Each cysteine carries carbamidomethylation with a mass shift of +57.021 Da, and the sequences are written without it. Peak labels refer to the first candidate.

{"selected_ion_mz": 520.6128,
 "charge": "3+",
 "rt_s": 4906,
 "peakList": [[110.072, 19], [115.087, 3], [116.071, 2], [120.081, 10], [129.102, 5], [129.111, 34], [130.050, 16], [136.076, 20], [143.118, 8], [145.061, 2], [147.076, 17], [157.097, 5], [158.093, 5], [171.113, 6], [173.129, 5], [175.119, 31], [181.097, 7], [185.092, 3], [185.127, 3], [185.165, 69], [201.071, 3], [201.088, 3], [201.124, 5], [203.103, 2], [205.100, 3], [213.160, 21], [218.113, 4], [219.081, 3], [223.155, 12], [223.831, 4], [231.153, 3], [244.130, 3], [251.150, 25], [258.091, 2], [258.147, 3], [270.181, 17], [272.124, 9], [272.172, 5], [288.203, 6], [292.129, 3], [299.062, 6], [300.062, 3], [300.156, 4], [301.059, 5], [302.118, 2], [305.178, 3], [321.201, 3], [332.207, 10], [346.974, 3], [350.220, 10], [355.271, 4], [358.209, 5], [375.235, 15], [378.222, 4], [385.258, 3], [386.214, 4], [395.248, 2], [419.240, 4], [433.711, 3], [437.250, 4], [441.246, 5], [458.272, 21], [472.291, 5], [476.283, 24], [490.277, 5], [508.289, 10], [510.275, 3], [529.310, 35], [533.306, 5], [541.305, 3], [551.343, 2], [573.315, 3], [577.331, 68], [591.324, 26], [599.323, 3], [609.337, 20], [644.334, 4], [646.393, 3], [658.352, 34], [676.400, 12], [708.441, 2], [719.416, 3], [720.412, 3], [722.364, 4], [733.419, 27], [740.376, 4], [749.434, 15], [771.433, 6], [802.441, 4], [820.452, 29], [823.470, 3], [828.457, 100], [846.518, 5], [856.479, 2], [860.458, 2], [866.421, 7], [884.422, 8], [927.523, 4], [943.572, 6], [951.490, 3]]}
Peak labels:
- y1 +R, 175.12
- y2 +L, 288.20
- y3 +S, 375.24
- y4 +T, 476.28
- y5 +T, 577.33
- y6 +V, 676.40
- y7 +G, 733.42
- y8 +S, 820.45
- y9 +M, 951.49
- b2 +HL, 251.15
- b3 +V, 350.22
- b4 +S, 437.25
- b5 +A, 508.29
- b6 +T, 609.34
- b7 +M, 740.38
- b9 +SG, 884.42
- y1-NH3, 158.09
- y3-NH3, 358.21
- y4-H2O, 458.27
- y8-H2O, 802.44
- b3-H2O, 332.21
- b4-H2O, 419.24
- b5-H2O, 490.28
- b6-H2O, 591.32
- b7-H2O, 722.36
- b9-H2O, 866.42
- b9-H2O++, 433.71
- a2, 223.16
- internal GV-CO, 129.10
- internal SG, 145.06
- internal GV, 157.10
- internal VT-CO, 173.13
- internal TT-H2O, 185.09
- internal LV-CO, 185.17
- internal MS-H2O, 201.07
- internal VT, 201.12
- internal TT, 203.10
- internal LV, 213.16
- internal MS, 219.08
- internal SGV, 244.13
- internal VSA, 258.15
- immonium H, 110.07
Assignment: HLVSATMSGVTTSLR
Conf.: 99%
Molecular formula: C65H114N20O22S
Theoretical neutral mass: 1558.8137 Da
Precursor error: +1.8 ppm
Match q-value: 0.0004
Precursor neutral mass: 1558.817 Da
Specificity: one end was not made by the enzyme
Order not fixed by the main ion series: H1-L2

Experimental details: Organism(s): Homo sapiens. The sample: material: brain tissue, entorhinal cortex; clinical group: Alzheimer's disease (Braak stage III-IV); extract: NAS-d3 chemical acetylation, unenriched peptides (global proteome and acetylome). Proteins were proteolysed with trypsin. The instrument was Q Exactive HF, and the fragmentation method was HCD.